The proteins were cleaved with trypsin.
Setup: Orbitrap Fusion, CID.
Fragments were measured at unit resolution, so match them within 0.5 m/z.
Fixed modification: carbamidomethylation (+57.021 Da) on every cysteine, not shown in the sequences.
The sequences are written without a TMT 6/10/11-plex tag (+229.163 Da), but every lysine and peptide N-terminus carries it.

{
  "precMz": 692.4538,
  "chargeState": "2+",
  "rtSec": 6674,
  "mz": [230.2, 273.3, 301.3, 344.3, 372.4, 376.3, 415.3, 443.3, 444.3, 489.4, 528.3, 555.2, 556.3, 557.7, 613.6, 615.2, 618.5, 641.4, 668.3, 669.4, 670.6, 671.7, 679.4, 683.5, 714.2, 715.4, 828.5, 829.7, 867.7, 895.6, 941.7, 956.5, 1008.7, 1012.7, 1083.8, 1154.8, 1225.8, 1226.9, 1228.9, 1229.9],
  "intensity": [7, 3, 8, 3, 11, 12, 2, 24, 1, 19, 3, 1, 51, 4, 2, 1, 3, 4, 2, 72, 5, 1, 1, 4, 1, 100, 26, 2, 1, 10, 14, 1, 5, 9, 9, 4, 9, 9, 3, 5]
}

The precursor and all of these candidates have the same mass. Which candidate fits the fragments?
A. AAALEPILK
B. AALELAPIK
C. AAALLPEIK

Answer: C, AAALLPEIK. Matched b and y ions: 12 for A, 8 for B and 15 for C.

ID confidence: confident, 99%
Marked peaks: y1 +K (376.3), y2 +I (489.4), y3 +E (618.5), y4 +P (715.4), y5 +L (828.5), y6 +L (941.7), y7 +A (1012.7), y8 +A (1083.8), b1 +A (301.3), b2 +A (372.4), b3 +A (443.3), b4 +L (556.3), b5 +L (669.4), b7 +PE (895.6), b8 +I (1008.7), a1 (273.3), a2 (344.3), a3 (415.3), a4 (528.3), parent-H2O(2+) (683.5), b3 M+1 (444.3), b5 M+1 (670.6)